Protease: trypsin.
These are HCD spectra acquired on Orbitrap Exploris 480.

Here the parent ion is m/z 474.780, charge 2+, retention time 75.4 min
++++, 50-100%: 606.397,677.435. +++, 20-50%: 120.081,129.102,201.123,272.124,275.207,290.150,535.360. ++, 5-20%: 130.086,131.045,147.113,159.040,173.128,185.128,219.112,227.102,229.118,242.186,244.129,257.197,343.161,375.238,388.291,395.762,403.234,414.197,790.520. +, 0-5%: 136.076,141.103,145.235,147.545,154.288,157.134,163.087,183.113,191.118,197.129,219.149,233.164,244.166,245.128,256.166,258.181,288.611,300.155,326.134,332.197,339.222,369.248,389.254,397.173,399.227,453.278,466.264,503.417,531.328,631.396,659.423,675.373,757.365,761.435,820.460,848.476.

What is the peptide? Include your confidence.
[+43.0058]-DIAAFIKK
Est. probability: 0.90
Could also be: -

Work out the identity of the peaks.
120.081 is imm(F) | 129.102 is y1-H2O | 130.086 is y1-NH3 | 131.045 is a1 | 147.113 is y1 | 157.134 is internal-IA-CO | 159.040 is b1 | 185.128 is internal-IA | 191.118 is internal-AF-CO | 219.112 is internal-AF | 242.186 is internal-IK | 244.129 is a2 | 256.166 is internal-IAA | 257.197 is y2-H2O | 258.181 is y2-NH3 | 272.124 is b2 | 275.207 is y2 | 290.150 is internal-AAF | 332.197 is internal-AFI | 339.222 is y6(2+) | 343.161 is b3 | 388.291 is y3 | 389.254 is internal-FIK | 395.762 is y7(2+) | 403.234 is internal-IAAF | 414.197 is b4 | 466.264 is p-NH3(2+) | 535.360 is y4 | 606.397 is y5 | 677.435 is y6 | 790.520 is y7